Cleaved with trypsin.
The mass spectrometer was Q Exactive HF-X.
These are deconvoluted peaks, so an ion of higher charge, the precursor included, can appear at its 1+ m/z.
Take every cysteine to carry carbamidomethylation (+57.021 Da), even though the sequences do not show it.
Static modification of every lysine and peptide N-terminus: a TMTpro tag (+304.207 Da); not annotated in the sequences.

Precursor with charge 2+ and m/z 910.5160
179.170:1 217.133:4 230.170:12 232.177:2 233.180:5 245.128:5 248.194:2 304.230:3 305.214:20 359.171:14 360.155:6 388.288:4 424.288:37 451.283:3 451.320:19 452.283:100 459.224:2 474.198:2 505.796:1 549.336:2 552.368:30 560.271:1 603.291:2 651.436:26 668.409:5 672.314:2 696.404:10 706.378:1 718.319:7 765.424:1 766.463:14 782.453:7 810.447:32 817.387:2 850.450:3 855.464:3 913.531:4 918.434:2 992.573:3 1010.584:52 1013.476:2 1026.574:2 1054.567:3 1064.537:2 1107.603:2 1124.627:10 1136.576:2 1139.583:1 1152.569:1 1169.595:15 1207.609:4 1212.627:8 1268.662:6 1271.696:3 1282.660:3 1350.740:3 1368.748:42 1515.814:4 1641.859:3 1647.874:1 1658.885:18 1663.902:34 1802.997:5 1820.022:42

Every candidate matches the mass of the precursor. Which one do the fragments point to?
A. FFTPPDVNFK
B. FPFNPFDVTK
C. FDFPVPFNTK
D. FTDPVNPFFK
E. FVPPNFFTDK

Option B.

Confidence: almost certain
Peak assignments: PF-CO internal at 217.133, PF internal at 245.128, intact tag at 305.214, PFN internal at 359.171, PFD internal at 360.155, a1 at 424.288, y1 at 451.320, b1 at 452.283, PFDV internal at 459.224, NPFD internal at 474.198, y6²⁺ at 505.796, b2 at 549.336, y2 at 552.368, PFDVT internal at 560.271, PFNPF internal at 603.291, y3 at 651.436, a3 at 668.409, b3 at 696.404, PFNPFD internal at 718.319, y4 at 766.463, a4 at 782.453, b4 at 810.447, y5 at 913.531, y6-H2O at 992.573, y6 at 1010.584, a6 at 1026.574, b6 at 1054.567, y7-NH3 at 1107.603, y7 at 1124.627, b7-NH3 at 1152.569, b7 at 1169.595, b8 at 1268.662, y8 at 1271.696, y9-H2O at 1350.740, y9 at 1368.748, p at 1820.022